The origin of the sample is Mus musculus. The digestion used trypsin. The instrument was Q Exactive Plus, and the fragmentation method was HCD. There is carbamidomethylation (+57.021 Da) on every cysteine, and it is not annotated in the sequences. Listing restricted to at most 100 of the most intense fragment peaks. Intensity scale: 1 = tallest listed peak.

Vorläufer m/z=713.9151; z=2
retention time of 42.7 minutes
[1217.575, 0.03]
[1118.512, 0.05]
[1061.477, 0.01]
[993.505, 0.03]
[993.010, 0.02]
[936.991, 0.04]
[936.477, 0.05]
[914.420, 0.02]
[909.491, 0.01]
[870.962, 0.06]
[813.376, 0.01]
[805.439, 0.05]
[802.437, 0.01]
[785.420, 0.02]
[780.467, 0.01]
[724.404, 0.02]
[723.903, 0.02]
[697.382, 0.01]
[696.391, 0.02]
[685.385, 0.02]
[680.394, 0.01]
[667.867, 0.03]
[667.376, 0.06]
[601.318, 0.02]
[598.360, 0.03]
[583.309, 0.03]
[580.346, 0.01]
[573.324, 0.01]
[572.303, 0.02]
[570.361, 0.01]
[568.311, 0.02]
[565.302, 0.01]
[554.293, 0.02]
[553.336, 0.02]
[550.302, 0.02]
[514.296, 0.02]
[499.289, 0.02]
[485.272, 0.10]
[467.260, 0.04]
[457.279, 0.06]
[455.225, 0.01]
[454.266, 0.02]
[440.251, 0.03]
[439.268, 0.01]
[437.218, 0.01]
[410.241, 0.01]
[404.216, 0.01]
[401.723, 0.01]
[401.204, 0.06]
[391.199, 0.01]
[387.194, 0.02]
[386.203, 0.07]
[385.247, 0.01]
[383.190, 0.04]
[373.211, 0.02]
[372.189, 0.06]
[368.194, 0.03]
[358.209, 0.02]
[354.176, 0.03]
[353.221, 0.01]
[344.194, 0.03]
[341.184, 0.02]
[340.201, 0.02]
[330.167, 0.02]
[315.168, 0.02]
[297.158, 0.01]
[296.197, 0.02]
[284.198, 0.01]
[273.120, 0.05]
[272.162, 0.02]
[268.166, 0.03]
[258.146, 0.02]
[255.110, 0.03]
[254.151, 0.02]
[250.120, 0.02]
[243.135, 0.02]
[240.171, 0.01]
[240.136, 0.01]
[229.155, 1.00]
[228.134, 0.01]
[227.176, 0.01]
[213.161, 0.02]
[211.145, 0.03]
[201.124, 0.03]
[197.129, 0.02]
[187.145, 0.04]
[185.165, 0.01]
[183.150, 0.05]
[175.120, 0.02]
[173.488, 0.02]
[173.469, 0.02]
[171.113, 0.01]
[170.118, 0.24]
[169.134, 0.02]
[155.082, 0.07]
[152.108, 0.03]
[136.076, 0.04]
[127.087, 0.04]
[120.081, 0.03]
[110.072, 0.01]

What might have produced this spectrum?
LGGSAVISLEGK[+86.0368]PL (prob. 0.90)

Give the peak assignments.
171.113 [b2], 211.145 [y2-18], 228.134 [b3], 229.155 [y2], 240.136 [int SAV-18], 258.146 [int SAV], 273.120 [int GGSA], 284.198 [int AVI], 297.158 [b4-18], 315.168 [b4], 330.167 [int SLE], 358.209 [a5], 368.194 [b5-18], 383.190 [int EGK[+86.0368]-18], 386.203 [b5], 401.204 [int EGK[+86.0368]], 457.279 [a6], 467.260 [b6-18], 485.272 [b6], 570.361 [a7], 580.346 [b7-18], 598.360 [b7], 667.376 [b8-18], 685.385 [b8], 780.467 [b9-18], 909.491 [b10-18]